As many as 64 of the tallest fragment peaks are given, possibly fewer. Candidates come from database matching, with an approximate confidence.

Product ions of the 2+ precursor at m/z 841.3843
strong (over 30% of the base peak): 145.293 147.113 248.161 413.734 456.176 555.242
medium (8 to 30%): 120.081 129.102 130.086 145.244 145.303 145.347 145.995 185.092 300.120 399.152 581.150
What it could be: {"TTDFSDFLSIVGC(triox)TK": "35%"}
Peak annotations:
120.081 imm(F)
129.102 y1-H2O
130.086 y1-NH3
147.113 y1
185.092 b2-H2O
248.161 y2
300.120 b3-H2O
399.152 y3
456.176 y4
555.242 y5

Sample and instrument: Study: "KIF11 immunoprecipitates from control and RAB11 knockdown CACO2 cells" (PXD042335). The sample comes from Homo sapiens. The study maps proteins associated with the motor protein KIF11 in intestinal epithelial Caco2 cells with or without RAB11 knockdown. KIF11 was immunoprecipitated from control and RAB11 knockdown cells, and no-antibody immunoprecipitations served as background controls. Conditions of this sample: strain: Caco2; material: cell lysate immunoprecipitate; genotype: control; treatment: anti-KIF11 immunoprecipitation. The digest was prepared with trypsin. Tandem mass spectra were obtained on Q Exactive HF by means of HCD fragmentation.